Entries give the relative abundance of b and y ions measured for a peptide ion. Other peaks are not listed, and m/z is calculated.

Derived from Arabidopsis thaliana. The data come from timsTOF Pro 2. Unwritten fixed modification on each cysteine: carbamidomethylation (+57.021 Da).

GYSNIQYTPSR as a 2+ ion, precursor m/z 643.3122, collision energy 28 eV
221.092 (int. 56) (b2)
262.151 (int. 51) (y2)
359.204 (int. 47) (y3)
422.167 (int. 45) (b4)
460.251 (int. 60) (y4)
535.251 (int. 100) (b5)
623.315 (int. 53) (y5)
663.310 (int. 20) (b6)
751.373 (int. 55) (y6)
864.457 (int. 49) (y7)
1065.532 (int. 33) (y9)

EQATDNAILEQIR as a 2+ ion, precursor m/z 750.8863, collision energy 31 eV
288.203 (int. 44) (y2)
329.146 (int. 58) (b3)
416.262 (int. 100) (y3)
545.220 (int. 33) (b5)
545.304 (int. 57) (y4)
658.388 (int. 88) (y5)
771.472 (int. 25) (y6)
842.509 (int. 56) (y7)
843.384 (int. 29) (b8)
956.552 (int. 51) (y8)
1071.579 (int. 52) (y9)
1172.627 (int. 46) (y10)
1243.664 (int. 49) (y11)

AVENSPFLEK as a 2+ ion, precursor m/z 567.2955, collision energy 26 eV
300.155 (int. 62) (b3)
536.308 (int. 41) (y4)
633.361 (int. 51) (y5)
720.393 (int. 76) (y6)
834.436 (int. 59) (y7)
963.478 (int. 100) (y8)
1062.547 (int. 64) (y9)

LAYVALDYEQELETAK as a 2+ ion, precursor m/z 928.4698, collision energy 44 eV
319.198 (int. 81) (y3)
447.260 (int. 74) (b4)
448.240 (int. 61) (y4)
518.297 (int. 42) (b5)
561.324 (int. 100) (y5)
631.381 (int. 43) (b6)
746.408 (int. 29) (b7)
818.425 (int. 68) (y7)
947.468 (int. 19) (y8)
1110.531 (int. 36) (y9)
1225.558 (int. 76) (y10)
1338.642 (int. 19) (y11)
1409.679 (int. 10) (y12)
1508.748 (int. 49) (y13)

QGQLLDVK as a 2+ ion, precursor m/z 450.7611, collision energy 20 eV
361.208 (int. 66) (y3)
427.230 (int. 44) (b4)
474.292 (int. 52) (y4)
540.314 (int. 43) (b5)
587.376 (int. 5) (y5)
655.341 (int. 100) (b6)
715.435 (int. 45) (y6)

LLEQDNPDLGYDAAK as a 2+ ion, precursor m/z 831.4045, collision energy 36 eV
356.218 (int. 39) (b3)
404.214 (int. 65) (y4)
484.277 (int. 26) (b4)
567.277 (int. 72) (y5)
599.304 (int. 96) (b5)
624.299 (int. 33) (y6)
713.346 (int. 64) (b6)
737.383 (int. 48) (y7)
810.399 (int. 43) (b7)
852.410 (int. 54) (y8)
925.426 (int. 30) (b8)
949.463 (int. 50) (y9)
1038.510 (int. 100) (b9)
1063.505 (int. 60) (y10)
1178.532 (int. 37) (y11)
1306.591 (int. 45) (y12)
1435.634 (int. 24) (y13)
1515.696 (int. 25) (b14)

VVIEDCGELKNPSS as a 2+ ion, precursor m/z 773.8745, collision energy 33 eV
290.135 (int. 49) (y3)
404.178 (int. 57) (y4)
441.271 (int. 50) (b4)
773.350 (int. 100) (b7)
831.421 (int. 51) (y8)
902.392 (int. 29) (b8)
991.451 (int. 36) (y9)
1015.477 (int. 13) (b9)
1106.478 (int. 45) (y10)
1143.571 (int. 38) (b10)
1235.521 (int. 29) (y11)
1257.614 (int. 37) (b11)
1348.605 (int. 9) (y12)